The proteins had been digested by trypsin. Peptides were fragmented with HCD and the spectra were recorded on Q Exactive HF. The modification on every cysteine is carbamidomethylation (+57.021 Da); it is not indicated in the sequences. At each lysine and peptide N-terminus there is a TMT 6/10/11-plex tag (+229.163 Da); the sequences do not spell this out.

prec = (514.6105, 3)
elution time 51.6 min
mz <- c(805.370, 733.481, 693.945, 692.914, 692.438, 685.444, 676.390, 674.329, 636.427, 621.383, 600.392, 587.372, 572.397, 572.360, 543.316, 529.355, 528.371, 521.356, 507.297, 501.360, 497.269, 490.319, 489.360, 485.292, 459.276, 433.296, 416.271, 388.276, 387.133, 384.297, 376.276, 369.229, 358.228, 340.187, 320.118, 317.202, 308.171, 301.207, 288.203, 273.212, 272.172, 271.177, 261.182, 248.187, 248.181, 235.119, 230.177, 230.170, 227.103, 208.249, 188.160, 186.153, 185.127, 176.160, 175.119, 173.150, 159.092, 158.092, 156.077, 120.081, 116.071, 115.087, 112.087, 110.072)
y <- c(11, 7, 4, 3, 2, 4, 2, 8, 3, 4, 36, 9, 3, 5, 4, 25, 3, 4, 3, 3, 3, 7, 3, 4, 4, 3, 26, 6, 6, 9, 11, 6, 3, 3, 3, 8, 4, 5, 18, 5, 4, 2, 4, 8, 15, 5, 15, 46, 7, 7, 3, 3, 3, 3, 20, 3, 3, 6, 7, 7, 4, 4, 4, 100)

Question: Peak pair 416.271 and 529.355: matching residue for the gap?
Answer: Gap 113.084: leucine or isoleucine (L/I), residue mass 113.084.

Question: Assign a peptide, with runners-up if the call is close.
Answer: SVIAHMCPEIR 0.99

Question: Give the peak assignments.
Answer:
ion	m/z
imm H	110.072
intact tag	230.170
b4	600.392
b2	416.271
b3	529.355
y1	175.119
y2	288.203
y6	805.370
b1	317.202
y5	674.329
internal PE	227.103
a2	388.276
internal CPE	387.133
b5^2+	369.229
y1-NH3	158.092
imm R-NH3	112.087
a3	501.360
a4	572.397
y4-NH3	497.269
internal IA	185.127
internal PEI	340.187
y2-NH3	271.177

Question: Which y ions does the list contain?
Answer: y1, y2, y5 and y6.